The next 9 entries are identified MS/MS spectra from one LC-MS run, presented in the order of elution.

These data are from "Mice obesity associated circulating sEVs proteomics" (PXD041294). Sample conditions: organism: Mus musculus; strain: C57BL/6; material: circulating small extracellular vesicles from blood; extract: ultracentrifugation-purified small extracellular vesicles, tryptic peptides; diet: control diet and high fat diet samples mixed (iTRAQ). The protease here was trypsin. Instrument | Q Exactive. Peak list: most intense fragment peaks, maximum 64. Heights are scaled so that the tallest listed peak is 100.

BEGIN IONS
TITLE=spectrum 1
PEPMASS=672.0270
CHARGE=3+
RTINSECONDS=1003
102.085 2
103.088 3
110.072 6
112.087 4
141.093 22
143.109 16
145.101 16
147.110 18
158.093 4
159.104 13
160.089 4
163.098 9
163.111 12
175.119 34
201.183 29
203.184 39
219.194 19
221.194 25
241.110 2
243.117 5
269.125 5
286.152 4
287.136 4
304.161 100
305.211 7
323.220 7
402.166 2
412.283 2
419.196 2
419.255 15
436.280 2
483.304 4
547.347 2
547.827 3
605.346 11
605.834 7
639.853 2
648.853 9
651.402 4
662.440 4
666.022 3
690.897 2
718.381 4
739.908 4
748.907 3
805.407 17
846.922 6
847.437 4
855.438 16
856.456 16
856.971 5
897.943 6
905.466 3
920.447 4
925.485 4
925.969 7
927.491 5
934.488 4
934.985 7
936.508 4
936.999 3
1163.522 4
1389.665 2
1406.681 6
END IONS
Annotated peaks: 175.12 = y1 | 304.16 = y2 | 419.20 = y3 | 718.38 = y6 | 805.41 = y7 | 920.45 = y8 | 1163.52 = y10 | 419.26 = b1 | 483.30 = b3^2 | 547.83 = b4^2 | 605.35 = b5^2 | 648.85 = b6^2 | 748.91 = b8^2 | 158.09 = y1-17 | 286.15 = y2-18 | 287.14 = y2-17 | 402.17 = y3-17 | 639.85 = b6-18^2 | 739.91 = b8-18^2 | 847.44 = b10-17^2 | 666.02 = precursor-18^3 | 112.09 = imm. R-17 | 305.21 = cleaved tag
Call: [+304.2054]-NK[+304.2054]NEDSLSVDER (0.99)
Mass error: +0.2 ppm | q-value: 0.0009 | Neutral mass: 2013.059 Da | Stretches of unproven order: L7-S8

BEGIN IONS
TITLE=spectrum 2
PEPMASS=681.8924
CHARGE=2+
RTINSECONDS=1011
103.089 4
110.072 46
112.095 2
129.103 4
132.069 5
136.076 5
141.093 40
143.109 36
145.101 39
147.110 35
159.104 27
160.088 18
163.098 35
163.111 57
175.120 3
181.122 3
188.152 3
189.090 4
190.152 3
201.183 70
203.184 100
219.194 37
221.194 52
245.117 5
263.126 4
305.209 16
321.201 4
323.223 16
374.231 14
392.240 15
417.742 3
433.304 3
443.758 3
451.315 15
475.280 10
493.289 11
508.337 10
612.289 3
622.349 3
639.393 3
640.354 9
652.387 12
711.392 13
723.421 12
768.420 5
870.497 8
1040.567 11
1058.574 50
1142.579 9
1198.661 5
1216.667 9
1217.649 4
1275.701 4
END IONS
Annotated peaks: 451.32 = y1 | 508.34 = y2 | 652.39 = y4 | 723.42 = y5 | 870.50 = y6 | 392.24 = b1 | 493.29 = b2 | 640.35 = b3 | 711.39 = b4 | 768.42 = b5 | 433.30 = y1-18 | 475.28 = b2-18 | 622.35 = b3-18 | 305.21 = cleaved tag
Call: [+304.2054]-STFAGSGK[+304.2054] (0.90)
Mass error: -4.5 ppm | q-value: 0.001 | Neutral mass: 1361.770 Da | Stretches of unproven order: none

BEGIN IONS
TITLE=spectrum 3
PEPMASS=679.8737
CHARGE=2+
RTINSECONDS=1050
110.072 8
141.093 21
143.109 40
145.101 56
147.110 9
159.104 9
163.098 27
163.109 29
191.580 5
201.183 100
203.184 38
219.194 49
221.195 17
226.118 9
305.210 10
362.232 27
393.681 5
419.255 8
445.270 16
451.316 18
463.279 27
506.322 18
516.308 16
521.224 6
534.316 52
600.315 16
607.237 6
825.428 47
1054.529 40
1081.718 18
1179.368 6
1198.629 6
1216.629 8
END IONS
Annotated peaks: 451.32 = y1 | 600.32 = y2 | 825.43 = y4 | 362.23 = b1 | 463.28 = b2 | 534.32 = b3 | 445.27 = b2-18 | 516.31 = b3-18 | 506.32 = a3 | 305.21 = cleaved tag
Call: [+304.2054]-GTAPQC[+45.9877]K[+304.2054] (0.90)
Neutral mass: 1357.733 Da

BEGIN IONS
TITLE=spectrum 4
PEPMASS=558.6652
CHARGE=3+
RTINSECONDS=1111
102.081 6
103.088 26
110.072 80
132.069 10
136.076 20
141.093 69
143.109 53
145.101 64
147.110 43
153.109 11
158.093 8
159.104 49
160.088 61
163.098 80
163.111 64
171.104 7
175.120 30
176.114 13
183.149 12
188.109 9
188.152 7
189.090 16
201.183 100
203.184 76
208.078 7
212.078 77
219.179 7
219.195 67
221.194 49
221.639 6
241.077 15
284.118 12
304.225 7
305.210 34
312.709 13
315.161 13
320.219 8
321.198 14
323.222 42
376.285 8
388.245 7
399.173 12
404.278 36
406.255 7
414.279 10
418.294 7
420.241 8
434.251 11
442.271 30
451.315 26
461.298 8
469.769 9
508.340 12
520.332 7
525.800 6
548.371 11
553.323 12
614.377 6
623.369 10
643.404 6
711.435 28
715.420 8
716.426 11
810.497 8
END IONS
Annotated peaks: 451.32 = y1 | 508.34 = y2 | 623.37 = y3 | 442.27 = b1 | 221.64 = b1^2 | 434.25 = b5^2 | 469.77 = b6^2 | 414.28 = a1 | 110.07 = imm. H | 305.21 = cleaved tag
Call: [+304.2054]-HPITNAIDGK[+304.2054] (0.90)
Mass error: +1.0 ppm | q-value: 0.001 | Neutral mass: 1672.974 Da | Stretches of unproven order: P2-N5

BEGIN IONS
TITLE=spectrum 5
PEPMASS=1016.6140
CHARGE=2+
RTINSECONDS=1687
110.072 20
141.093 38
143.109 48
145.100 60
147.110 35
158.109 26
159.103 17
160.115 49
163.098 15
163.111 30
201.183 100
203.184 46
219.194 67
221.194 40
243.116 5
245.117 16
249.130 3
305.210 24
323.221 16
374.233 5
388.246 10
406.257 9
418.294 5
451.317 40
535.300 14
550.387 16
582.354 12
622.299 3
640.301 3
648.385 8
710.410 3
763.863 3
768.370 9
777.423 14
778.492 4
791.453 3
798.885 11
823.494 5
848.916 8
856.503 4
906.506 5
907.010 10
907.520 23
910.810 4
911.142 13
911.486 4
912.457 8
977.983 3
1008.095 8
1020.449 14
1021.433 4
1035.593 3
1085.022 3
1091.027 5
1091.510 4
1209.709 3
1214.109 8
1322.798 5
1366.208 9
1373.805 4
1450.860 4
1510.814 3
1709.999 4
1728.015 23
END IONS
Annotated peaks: 451.32 = y1 | 582.35 = y2 | 710.41 = y3 | 823.49 = y4 | 406.26 = b1 | 535.30 = b2 | 648.39 = b3 | 777.42 = b4 | 1209.71 = b5 | 1322.80 = b6 | 1450.86 = b7 | 791.45 = b8^2 | 1008.10 = precursor-17^2 | 305.21 = cleaved tag
Call: [+304.2054]-TEIEK[+304.2054]LQMK[+304.2054] (0.90)
Mass error: -1.6 ppm | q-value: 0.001 | Neutral mass: 2031.213 Da | Stretches of unproven order: none

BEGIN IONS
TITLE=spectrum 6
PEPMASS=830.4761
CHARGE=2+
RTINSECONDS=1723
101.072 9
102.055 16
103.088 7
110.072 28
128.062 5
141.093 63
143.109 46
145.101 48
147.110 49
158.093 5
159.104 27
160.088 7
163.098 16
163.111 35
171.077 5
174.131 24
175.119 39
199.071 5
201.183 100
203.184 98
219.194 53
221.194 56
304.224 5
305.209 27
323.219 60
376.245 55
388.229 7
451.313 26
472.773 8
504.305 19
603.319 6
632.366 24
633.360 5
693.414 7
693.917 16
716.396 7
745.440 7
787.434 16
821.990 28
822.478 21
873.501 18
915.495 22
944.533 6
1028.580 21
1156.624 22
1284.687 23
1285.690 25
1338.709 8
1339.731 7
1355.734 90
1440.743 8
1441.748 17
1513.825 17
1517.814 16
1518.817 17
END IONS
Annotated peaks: 175.12 = y1 | 388.23 = y3 | 603.32 = y5 | 716.40 = y6 | 787.43 = y7 | 915.50 = y8 | 1028.58 = y9 | 1156.62 = y10 | 1284.69 = y11 | 376.25 = b1 | 504.31 = b2 | 632.37 = b3 | 745.44 = b4 | 873.50 = b5 | 944.53 = b6 | 158.09 = y1-17 | 305.21 = cleaved tag | 1285.69 = y11+i
Call: [+304.2054]-AQQIQALQSNVR (0.99)
Mass error: +0.3 ppm | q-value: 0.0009 | Neutral mass: 1658.938 Da | Stretches of unproven order: Q8-S9, N10-V11

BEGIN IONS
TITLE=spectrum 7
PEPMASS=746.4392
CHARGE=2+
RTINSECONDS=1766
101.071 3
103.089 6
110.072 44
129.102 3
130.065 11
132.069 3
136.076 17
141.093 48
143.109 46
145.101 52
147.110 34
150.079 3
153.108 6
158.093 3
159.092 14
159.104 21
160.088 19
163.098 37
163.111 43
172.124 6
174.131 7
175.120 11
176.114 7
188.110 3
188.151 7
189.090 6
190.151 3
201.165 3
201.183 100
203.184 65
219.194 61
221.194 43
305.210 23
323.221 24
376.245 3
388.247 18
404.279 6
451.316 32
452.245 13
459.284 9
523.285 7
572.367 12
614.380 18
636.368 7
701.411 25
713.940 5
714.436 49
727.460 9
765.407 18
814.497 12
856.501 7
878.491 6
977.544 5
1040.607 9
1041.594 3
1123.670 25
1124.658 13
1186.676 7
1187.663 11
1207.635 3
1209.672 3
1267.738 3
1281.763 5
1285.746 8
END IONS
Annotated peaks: 451.32 = y1 | 614.38 = y2 | 727.46 = y3 | 856.50 = y4 | 452.25 = b1 | 523.29 = b2 | 636.37 = b3 | 765.41 = b4 | 878.49 = b5 | 459.28 = b2-64 | 572.37 = b3-64 | 701.41 = b4-64 | 814.50 = b5-64 | 714.44 = precursor-64^2 | 136.08 = imm. Y | 305.21 = cleaved tag
Call: [+304.2054]-M[+15.9949]ALEIYK[+304.2054] (0.90)
Mass error: +0.7 ppm | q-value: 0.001 | Neutral mass: 1490.864 Da | Stretches of unproven order: none

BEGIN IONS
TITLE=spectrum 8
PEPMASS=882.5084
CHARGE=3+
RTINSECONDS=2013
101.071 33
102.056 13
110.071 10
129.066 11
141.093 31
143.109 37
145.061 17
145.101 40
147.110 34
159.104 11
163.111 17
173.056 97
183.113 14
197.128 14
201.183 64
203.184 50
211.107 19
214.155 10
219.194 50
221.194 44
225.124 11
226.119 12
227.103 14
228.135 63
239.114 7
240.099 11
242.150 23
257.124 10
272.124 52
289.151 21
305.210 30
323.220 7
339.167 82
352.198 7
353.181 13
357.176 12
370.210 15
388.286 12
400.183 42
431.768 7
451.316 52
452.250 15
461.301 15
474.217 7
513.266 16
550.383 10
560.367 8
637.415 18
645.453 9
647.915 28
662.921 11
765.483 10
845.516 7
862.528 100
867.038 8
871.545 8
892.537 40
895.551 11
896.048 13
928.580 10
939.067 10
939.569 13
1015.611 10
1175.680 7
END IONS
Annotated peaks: 451.32 = y1 | 550.38 = y2 | 637.42 = y3 | 862.53 = y6 | 431.77 = y6^2 | 647.92 = y7^2 | 867.04 = y11^2 | 895.55 = y12^2 | 939.07 = y13^2 | 101.07 = imm. Q | 102.06 = imm. E | 305.21 = cleaved tag | 896.05 = y12^2+i | 939.57 = y13^2+i
Call: [+42.0106]-EVQLQESGPELVK[+304.2054]PGASVK[+304.2054] (0.90)
Mass error: +5.2 ppm | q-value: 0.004 | Neutral mass: 2644.503 Da | Stretches of unproven order: E1-E6, P9-V12, P14-A16

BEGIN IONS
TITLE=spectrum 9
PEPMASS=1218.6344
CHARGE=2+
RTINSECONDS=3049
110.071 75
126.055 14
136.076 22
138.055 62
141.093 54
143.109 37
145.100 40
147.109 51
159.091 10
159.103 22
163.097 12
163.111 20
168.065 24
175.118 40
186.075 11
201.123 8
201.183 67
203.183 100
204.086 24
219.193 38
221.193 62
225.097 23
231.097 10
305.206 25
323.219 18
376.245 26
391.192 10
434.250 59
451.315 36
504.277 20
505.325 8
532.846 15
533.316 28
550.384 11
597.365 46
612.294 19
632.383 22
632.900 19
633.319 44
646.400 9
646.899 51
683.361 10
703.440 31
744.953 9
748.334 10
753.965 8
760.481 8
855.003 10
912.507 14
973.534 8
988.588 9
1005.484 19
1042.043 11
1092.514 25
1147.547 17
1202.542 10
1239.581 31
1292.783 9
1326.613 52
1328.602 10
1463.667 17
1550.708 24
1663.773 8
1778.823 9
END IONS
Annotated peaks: 451.32 = y1 | 550.38 = y2 | 376.25 = b1 | 683.36 = b4 | 1147.55 = b8 | 136.08 = imm. Y | 159.09 = imm. W
Call: [+304.2054]-ASGYTFTDYYINWVK[+304.2054] (0.90)
Mass error: -3.3 ppm | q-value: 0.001 | Neutral mass: 2435.254 Da | Stretches of unproven order: S2-Y4, T5-D8, Y9-W13